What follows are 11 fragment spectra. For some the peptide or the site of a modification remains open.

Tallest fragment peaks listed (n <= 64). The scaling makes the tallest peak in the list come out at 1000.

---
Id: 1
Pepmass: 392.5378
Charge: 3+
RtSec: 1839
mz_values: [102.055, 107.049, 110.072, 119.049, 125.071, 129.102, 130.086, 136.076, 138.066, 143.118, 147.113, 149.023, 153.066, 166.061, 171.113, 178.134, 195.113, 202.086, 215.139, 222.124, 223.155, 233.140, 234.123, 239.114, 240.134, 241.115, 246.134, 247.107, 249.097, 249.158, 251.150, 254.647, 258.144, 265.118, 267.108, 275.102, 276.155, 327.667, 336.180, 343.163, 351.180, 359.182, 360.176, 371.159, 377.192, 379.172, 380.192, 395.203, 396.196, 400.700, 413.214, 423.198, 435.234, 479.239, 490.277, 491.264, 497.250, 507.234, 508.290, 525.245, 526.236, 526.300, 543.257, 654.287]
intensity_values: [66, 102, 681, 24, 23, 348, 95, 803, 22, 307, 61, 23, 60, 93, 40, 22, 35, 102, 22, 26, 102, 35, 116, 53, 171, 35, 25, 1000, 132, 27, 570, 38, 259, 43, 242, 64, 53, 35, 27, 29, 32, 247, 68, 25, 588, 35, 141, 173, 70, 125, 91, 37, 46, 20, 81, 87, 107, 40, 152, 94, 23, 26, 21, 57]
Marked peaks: {"102.055": "imm E", "110.072": "imm H", "129.102": "y1-18", "130.086": "y1-17", "147.113": "y1", "254.647": "y4-18^2+", "258.144": "y2-18", "276.155": "y2", "395.203": "y3-18", "413.214": "y3", "508.290": "y4-18", "526.300": "y4"}
Possible peptides: {"TTLAMMLHEK with an M+1 precursor": 0.65}

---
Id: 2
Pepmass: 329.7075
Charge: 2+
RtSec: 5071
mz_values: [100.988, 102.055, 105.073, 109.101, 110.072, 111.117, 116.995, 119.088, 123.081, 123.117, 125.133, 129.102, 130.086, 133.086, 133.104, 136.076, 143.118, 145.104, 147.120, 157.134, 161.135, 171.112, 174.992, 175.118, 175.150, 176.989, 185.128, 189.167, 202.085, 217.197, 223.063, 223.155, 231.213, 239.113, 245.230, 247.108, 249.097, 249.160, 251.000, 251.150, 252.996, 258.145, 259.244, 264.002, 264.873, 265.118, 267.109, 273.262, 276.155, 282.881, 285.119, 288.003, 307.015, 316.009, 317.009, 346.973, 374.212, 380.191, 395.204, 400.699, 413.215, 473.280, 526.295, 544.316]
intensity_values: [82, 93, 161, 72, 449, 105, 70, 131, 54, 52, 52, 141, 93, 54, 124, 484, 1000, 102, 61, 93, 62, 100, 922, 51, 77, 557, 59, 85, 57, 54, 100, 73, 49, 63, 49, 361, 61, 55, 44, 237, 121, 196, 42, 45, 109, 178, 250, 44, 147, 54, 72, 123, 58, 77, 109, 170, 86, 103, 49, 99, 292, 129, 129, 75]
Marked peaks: {"157.134": "a2", "175.118": "y1", "185.128": "b2", "374.212": "y4", "473.280": "y5", "544.316": "y6"}
Possible peptides: {"IAVGAAR with an M+1 precursor": 0.55}

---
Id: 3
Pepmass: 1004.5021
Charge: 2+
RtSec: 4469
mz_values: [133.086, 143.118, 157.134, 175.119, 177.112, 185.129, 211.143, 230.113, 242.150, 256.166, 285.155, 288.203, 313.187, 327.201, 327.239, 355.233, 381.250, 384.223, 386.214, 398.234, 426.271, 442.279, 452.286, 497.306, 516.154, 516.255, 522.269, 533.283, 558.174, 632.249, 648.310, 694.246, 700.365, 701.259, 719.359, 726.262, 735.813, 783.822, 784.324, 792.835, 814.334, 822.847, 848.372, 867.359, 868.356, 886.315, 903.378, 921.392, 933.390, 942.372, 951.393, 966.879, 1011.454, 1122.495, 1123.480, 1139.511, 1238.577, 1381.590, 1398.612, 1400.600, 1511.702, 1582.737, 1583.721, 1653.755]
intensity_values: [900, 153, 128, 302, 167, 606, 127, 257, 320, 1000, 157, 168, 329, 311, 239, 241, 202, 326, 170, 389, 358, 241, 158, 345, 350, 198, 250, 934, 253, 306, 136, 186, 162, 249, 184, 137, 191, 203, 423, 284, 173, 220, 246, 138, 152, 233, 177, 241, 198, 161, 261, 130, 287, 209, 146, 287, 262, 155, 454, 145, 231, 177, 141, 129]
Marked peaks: {"157.134": "a2", "185.129": "b2", "230.113": "y2", "242.150": "int AAV", "256.166": "b3", "313.187": "int AAVA", "327.239": "a4", "355.233": "b4", "386.214": "y3", "426.271": "b5", "497.306": "b6", "516.255": "y4-17", "533.283": "y4", "648.310": "y5", "1011.454": "y8", "1122.495": "y9-17", "1139.511": "y9", "1238.577": "y10", "1381.590": "y11-17", "1398.612": "y11", "1511.702": "y12", "1582.737": "y13", "1653.755": "y14"}
Possible peptides: {"LAAVAALC[Carbamidomethyl]VQYEADFRPN": 0.99}
Mods: carbamidomethylation on C8 | Calculated monoisotopic mass: 2006.9884 Da | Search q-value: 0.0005

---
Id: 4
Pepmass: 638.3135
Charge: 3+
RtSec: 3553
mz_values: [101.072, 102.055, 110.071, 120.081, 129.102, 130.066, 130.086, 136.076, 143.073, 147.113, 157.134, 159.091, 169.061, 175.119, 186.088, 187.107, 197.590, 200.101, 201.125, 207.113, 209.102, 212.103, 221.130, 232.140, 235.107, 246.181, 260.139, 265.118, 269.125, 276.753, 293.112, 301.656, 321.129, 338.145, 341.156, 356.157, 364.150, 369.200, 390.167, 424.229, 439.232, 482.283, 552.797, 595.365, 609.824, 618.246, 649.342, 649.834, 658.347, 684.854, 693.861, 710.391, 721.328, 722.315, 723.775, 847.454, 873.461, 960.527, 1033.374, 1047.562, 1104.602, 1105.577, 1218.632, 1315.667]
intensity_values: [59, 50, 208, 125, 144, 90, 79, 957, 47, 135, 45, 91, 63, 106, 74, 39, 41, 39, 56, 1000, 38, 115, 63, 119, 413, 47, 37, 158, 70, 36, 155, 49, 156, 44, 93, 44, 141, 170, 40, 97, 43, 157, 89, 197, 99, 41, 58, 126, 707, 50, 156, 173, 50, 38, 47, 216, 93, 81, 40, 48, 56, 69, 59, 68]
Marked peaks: {"102.055": "imm E", "110.071": "imm H", "136.076": "imm Y", "175.119": "y1", "201.125": "int SL", "207.113": "a2", "212.103": "int PN", "232.140": "y2", "235.107": "b2", "265.118": "int YE-28", "269.125": "int PNG", "293.112": "int YE", "356.157": "int PNGS", "364.150": "b3", "369.200": "y3", "424.229": "y7^2+", "482.283": "y4", "552.797": "y10^2+", "595.365": "y5", "609.824": "y11^2+", "649.342": "y12-18^2+", "649.834": "y12-17^2+", "658.347": "y12^2+", "684.854": "y13-18^2+", "693.861": "y13^2+", "710.391": "y6", "847.454": "y7", "960.527": "y8", "1047.562": "y9", "1104.602": "y10", "1218.632": "y11", "1315.667": "y12"}
Possible peptides: {"AYEYAPNGSLHDILHGR": 0.99}
Mods: none | Calculated monoisotopic mass: 1911.9228 Da | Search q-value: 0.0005

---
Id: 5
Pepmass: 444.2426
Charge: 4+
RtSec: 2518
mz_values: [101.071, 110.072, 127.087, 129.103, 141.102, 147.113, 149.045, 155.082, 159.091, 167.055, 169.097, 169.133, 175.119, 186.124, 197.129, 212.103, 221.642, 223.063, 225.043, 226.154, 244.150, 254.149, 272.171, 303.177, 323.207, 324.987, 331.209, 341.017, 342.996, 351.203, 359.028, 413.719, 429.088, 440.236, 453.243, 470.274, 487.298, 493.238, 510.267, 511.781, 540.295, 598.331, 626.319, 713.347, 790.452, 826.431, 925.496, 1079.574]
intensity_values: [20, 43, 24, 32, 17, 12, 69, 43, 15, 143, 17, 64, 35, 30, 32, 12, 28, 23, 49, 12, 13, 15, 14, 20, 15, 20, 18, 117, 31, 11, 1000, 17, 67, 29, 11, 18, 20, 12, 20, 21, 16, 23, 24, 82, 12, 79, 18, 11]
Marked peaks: {"101.071": "imm Q", "110.072": "imm H", "129.103": "a2", "159.091": "imm W", "175.119": "y1", "303.177": "y2", "413.719": "y6^2+", "440.236": "y3", "453.243": "b5-17", "470.274": "b5", "511.781": "y8^2+", "540.295": "y9^2+", "598.331": "b6", "626.319": "y4", "713.347": "y5", "826.431": "y6", "925.496": "y7", "1079.574": "y9"}
Possible peptides: {"GVK[Carbamidomethyl]GAQPGPVLSWHQR": 0.40, "[Carbamidomethyl]-GVKGAQPGPVLSWHQR": 0.30}

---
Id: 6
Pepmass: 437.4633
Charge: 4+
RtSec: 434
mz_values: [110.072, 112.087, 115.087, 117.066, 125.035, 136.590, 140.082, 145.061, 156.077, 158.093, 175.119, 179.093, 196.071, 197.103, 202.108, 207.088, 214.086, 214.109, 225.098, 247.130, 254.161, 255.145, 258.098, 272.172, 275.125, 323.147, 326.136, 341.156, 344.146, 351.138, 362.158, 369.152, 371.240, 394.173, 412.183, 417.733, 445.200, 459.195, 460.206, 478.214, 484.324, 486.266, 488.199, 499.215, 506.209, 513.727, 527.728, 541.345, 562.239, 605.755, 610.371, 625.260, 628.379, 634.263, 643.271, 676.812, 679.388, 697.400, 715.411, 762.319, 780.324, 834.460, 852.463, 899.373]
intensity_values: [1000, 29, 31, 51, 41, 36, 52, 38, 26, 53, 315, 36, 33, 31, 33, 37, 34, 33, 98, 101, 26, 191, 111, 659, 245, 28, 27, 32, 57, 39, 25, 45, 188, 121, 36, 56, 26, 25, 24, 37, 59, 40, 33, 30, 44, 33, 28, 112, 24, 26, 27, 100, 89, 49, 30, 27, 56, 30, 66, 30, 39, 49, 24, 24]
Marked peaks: {"110.072": "imm H", "112.087": "imm R-17", "158.093": "y1-17", "175.119": "y1", "197.103": "a2", "207.088": "b2-18", "225.098": "b2", "344.146": "b3-18", "362.158": "b3", "412.183": "int HHH", "459.195": "b8^2+", "499.215": "b4", "715.411": "y5", "899.373": "b8-18"}
Possible peptides: {"HSHHHHGSNRNNRR with an M+1 precursor": 0.75}

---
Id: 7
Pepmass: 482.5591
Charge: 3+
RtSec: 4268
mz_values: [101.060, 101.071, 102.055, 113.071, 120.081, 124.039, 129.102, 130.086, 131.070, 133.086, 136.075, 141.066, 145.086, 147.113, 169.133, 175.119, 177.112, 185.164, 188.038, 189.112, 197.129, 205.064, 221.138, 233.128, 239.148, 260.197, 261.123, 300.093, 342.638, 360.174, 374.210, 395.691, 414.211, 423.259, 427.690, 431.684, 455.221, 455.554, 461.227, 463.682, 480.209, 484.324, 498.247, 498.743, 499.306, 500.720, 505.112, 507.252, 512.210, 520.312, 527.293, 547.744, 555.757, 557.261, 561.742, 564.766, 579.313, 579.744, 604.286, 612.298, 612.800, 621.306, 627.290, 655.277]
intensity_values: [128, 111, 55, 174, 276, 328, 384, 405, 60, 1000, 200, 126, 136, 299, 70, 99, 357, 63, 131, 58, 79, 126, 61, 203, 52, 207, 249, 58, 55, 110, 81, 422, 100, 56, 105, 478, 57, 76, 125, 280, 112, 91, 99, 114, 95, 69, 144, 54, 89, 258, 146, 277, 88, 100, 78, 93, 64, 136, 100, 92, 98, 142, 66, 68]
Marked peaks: {"101.071": "imm Q", "129.102": "y1-18", "130.086": "y1-17", "136.075": "imm Y", "141.066": "b2-64", "147.113": "y1", "205.064": "b2", "260.197": "y2", "423.259": "y3", "461.227": "p-64^3+", "498.247": "y8-18^2+", "498.743": "y8-17^2+", "507.252": "y8^2+", "520.312": "y4", "555.757": "y9-18^2+", "564.766": "y9^2+", "612.298": "y10-18^2+", "612.800": "y10-18^2+ iso1", "621.306": "y10^2+", "655.277": "y5-18"}
Possible peptides: {"GM[Oxidation]LDQIVDPYLK with a calcium ion in place of two protons (+37.947 Da) (unlocalised)": 0.90}

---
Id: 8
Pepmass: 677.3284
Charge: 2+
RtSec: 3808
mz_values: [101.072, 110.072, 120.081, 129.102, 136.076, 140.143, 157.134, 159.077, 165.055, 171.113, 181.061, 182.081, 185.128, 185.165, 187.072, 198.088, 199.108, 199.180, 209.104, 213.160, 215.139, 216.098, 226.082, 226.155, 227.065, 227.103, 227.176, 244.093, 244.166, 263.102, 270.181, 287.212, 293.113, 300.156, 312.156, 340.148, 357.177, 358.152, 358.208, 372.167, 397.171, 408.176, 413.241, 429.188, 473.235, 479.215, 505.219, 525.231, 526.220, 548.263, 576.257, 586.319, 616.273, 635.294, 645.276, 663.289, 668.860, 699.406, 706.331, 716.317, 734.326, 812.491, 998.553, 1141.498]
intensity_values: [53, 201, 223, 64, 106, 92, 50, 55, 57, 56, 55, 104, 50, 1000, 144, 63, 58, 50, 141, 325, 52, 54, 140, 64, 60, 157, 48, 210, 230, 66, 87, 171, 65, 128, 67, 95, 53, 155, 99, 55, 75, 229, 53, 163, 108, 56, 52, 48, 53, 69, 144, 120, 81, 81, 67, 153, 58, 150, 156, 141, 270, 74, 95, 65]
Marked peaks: {"110.072": "imm H", "120.081": "imm F", "136.076": "imm Y", "182.081": "y1", "185.165": "a2", "213.160": "b2", "270.181": "b3", "293.113": "y2-18", "358.152": "int GYH", "372.167": "int YHA", "408.176": "y3", "429.188": "int GYHA", "479.215": "y4", "505.219": "int FGYH", "616.273": "y5", "1141.498": "y10"}
Possible peptides: {"VLGTFGYHAPEY": 0.99}
Mods: none | Calculated monoisotopic mass: 1352.6401 Da | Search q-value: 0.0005

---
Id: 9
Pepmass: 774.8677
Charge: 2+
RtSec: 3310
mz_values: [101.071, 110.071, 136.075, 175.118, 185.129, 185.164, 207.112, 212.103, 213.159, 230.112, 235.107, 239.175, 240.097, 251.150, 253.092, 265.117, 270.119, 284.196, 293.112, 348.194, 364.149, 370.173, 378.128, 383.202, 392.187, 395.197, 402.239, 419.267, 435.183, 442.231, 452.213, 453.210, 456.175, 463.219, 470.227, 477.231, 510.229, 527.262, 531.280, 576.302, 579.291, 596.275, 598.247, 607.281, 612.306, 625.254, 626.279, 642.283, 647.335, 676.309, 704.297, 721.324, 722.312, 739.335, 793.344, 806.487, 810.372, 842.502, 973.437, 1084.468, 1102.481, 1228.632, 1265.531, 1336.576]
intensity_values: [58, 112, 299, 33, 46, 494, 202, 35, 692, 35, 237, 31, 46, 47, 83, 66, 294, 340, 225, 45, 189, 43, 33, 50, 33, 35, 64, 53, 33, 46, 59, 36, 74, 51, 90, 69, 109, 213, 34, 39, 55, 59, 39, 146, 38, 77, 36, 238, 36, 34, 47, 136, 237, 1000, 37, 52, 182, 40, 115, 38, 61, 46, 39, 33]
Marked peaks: {"110.071": "imm H", "136.075": "imm Y", "185.129": "int LA", "185.164": "a2", "207.112": "int AY-28", "212.103": "int PN", "213.159": "b2", "235.107": "int AY", "251.150": "int LH", "253.092": "y2-18", "265.117": "int YE-28", "284.196": "b3", "293.112": "int YE", "364.149": "int AYE", "370.173": "y7^2+", "453.210": "y4-18", "456.175": "int YEY", "477.231": "int LAYE", "510.229": "y5-18", "576.302": "b5", "625.254": "y6-17", "642.283": "y6", "721.324": "y7-18", "722.312": "y7-17", "739.335": "y7", "793.344": "y8-17", "810.372": "y8", "973.437": "y9", "1084.468": "y10-18", "1102.481": "y10", "1265.531": "y11", "1336.576": "y12"}
Possible peptides: {"VLAYEYAPNGSLHD": 0.99}
Mods: none | Calculated monoisotopic mass: 1547.7256 Da | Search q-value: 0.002

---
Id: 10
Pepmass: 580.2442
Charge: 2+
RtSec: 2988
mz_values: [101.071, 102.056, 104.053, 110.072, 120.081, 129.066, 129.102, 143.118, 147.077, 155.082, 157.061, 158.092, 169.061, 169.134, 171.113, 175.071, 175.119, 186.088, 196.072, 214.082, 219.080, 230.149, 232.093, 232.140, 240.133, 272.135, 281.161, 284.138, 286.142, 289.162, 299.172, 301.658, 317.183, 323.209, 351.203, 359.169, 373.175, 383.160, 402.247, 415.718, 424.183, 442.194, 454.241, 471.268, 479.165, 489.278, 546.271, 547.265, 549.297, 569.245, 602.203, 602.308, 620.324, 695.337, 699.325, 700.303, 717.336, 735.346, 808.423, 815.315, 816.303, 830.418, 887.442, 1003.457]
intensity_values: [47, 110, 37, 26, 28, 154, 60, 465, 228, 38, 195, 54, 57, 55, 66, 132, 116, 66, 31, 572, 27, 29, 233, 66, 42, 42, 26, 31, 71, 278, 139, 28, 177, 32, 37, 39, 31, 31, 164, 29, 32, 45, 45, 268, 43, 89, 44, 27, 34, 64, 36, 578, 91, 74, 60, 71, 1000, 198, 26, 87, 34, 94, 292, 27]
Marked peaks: {"104.053": "imm M", "143.118": "int GI-28", "147.077": "a2", "157.061": "b2-18", "158.092": "y1-17", "171.113": "int GI", "175.071": "b2", "175.119": "y1", "214.082": "b3-18", "232.093": "b3", "232.140": "y2", "272.135": "y3-17", "286.142": "int GID", "289.162": "y3", "301.658": "y6-98^2+", "359.169": "y7-98^2+", "373.175": "int SGID", "402.247": "y4", "415.718": "y8-98^2+", "442.194": "b5-18", "471.268": "y5-98", "569.245": "y5", "602.308": "y6-98", "717.336": "y7-98", "815.315": "y7", "830.418": "y8-98", "887.442": "y9-98"}
Possible peptides: {"SSGIDMS[Phospho]IGGR": 0.99}
Mods: phosphorylation on S7 | Calculated monoisotopic mass: 1158.4740 Da | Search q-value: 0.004

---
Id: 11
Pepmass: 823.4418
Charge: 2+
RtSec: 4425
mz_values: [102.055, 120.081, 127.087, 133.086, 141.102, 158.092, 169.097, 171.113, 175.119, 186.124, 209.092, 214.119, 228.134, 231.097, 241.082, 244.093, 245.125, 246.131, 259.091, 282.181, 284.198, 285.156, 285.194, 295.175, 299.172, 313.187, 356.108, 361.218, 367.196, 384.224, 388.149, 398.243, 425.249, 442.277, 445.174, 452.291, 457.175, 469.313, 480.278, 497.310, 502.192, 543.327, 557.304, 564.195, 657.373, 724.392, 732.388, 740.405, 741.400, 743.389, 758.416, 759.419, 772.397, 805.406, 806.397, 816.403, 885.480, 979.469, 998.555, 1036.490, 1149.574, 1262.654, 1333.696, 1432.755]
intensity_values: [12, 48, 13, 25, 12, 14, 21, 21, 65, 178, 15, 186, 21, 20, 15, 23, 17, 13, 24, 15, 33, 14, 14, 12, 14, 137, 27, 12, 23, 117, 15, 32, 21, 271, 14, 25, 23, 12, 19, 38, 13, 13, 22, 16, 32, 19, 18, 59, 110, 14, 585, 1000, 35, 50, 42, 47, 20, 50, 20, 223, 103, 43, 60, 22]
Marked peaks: {"158.092": "y1-17", "175.119": "y1", "186.124": "a2", "214.119": "b2", "284.198": "int VAL", "285.194": "a3", "295.175": "b3-18", "313.187": "b3", "367.196": "b4-17", "384.224": "b4", "425.249": "y4-17", "442.277": "y4", "469.313": "a5", "480.278": "b5-17", "497.310": "b5", "557.304": "y5", "816.403": "y7", "979.469": "y8", "1036.490": "y9", "1149.574": "y10", "1262.654": "y11", "1333.696": "y12", "1432.755": "y13"}
Possible peptides: {"NVVALLGYC[Carbamidomethyl]VDGPLR": 0.99}
Mods: carbamidomethylation on C9 | Calculated monoisotopic mass: 1644.8658 Da | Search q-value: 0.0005

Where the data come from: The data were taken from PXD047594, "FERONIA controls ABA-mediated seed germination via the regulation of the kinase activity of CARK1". The biological source of the sample is Arabidopsis thaliana. Recorded for this sample: material: immunoprecipitated protein; extract: immunoprecipitation, tryptic digest. Proteolysis was carried out with trypsin. Data were collected with HCD fragmentation on Q Exactive HF.